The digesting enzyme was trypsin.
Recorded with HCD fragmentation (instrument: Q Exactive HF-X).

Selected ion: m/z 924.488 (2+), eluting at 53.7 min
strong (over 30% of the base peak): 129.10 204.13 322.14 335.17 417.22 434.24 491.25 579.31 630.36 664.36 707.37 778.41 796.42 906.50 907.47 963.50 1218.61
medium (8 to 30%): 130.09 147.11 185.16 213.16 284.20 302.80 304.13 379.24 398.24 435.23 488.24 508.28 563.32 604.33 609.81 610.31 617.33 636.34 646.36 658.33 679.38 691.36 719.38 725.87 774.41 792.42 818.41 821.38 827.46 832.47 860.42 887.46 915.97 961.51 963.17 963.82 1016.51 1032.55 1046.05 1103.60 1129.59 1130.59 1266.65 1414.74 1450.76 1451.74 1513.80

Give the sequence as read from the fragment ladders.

Given a precursor m/z of 924.488 and a charge of 2+, the neutral mass equals 1846.961 Da.

y ladder from the C-terminus, baseline water + proton = 19.018:
y1 147.11: +128.09 = K
y2 204.13: +57.02 = G
y3 335.17: +131.04 = M
y4 434.24: +99.07 = V
y6 630.36: +196.12 = a gap, perhaps P + V
y ion 887.46: +257.10 = a gap, perhaps A + W, or E + Q
y ion 1016.51: +129.05 = E
y ion 1129.59: +113.08 = L/I
y ion 1266.65: +137.06 = H
From the last y ion to the whole peptide (MH+): 581.32 = a stretch that the mass alone does not identify

We read the b series from the N-terminus, starting from a proton (1.007):
b2 213.16: +212.15 = a gap, perhaps L/I + V
b3 284.20: +71.04 = A
b4 398.24: +114.04 = N
b ion 719.38: +321.14 = a stretch that the mass alone does not identify
b ion 832.47: +113.09 = L/I
b ion 961.51: +129.04 = E
b ion 1032.55: +71.04 = A
b ion 1103.60: +71.05 = A
b ion 1218.61: +115.01 = D
b ion 1414.74: +196.13 = a gap, perhaps P + V
b ion 1513.80: +99.06 = V
The whole peptide (MH+ - H2O) lies 316.16 above the last b ion, matching a stretch that the mass alone does not identify

Joining the ladders at b 398.24 and y 1266.65: 184.09 = a gap, perhaps P + S

From these steps alone: {212.15}AN{184.09}HLEAAD{196.13}VMGK. L is written for L/I.

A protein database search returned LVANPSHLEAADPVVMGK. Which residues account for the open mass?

212.15 = LV (calculated 212.152)
184.09 = PS (calculated 184.085)
196.13 = PV (calculated 196.121)
Its calculated mass is 1846.961 Da, and the precursor gives 1846.961.

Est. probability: 99%
Peak labels: 630.36 y(6) | 1218.61 b(12) | 335.17 y(3) | 129.10 y(1)-18 | 204.13 y(2) | 434.24 y(4) | 417.22 y(4)-17 | 1016.51 y(10) | 435.23 y(9)-18^2 | 725.87 y(14)^2 | 818.41 y(16)^2 | 658.33 b(13)^2 | 185.16 a(2) | 147.11 y(1) | 213.16 b(2) | 1103.60 b(11) | 915.97 prec-17^2 | 1414.74 b(14) | 887.46 y(9) | 130.09 y(1)-17 | 1513.80 b(15) | 1130.59 y(11) isotope | 1032.55 b(10) | 284.20 b(3) | 398.24 b(4) | 832.47 b(8) | 1266.65 y(12) | 1129.59 y(11) | 609.81 b(12)^2 | 719.38 b(7) | 961.51 b(9)